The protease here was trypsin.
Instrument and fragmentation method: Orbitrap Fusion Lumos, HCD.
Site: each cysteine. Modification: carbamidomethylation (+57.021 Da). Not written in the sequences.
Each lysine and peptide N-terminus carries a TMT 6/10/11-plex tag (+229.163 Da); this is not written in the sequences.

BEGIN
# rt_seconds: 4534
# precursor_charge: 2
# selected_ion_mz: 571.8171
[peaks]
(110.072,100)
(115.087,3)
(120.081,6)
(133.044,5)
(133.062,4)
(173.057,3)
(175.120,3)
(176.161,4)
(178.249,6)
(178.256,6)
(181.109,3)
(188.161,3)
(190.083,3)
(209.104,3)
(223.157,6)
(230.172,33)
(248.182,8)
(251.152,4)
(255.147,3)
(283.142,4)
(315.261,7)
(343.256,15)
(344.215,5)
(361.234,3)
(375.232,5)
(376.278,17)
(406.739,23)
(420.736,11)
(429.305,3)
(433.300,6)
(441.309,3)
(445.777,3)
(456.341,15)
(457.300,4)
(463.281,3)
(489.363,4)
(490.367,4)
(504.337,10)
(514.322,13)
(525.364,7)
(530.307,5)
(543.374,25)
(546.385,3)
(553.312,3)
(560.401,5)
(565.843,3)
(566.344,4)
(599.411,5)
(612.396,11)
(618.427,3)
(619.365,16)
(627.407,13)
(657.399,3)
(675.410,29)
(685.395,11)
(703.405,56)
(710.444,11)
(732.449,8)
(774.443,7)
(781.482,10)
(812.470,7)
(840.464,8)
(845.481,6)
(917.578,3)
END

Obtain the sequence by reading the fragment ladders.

The precursor is at m/z 571.8171, its charge is 2+, and its neutral mass is 1141.620 Da.

Start at 1.007 (a proton) and follow the b series from the N-terminus:
b1 343.256: +342.249 = L/I with the terminal +229.16
b2 456.341: +113.085 = L/I
b3 543.374: +87.033 = S
b4 703.405: +160.031 = C(+57.02)
b5 840.464: +137.059 = H
Last b -> MH+ - H2O (whole peptide): 284.15 = possibly Q + R (order not shown)

Reading, N- to C-terminus: LLSCH[gap 284.15] (unresolved stretches are given as masses). Each L may be isoleucine.

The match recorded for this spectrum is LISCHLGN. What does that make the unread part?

- LGN: calculated 284.148, observed 284.15
Whole peptide: calculated 1141.612 Da, measured 1141.620.

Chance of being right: 99%
Marked peaks:
m/z 133.062: y1
m/z 190.083: y2
m/z 343.256: b1
m/z 456.341: b2
m/z 543.374: b3
m/z 703.405: b4
m/z 840.464: b5
m/z 420.736: b5(2+)
m/z 173.057: y2-17
m/z 525.364: b3-18
m/z 685.395: b4-18
m/z 315.261: a1
m/z 675.410: a4
m/z 812.470: a5
m/z 223.157: internal HL-28
m/z 251.152: internal HL
m/z 110.072: immonium H
m/z 133.044: immonium C(cam)
m/z 230.172: tag ion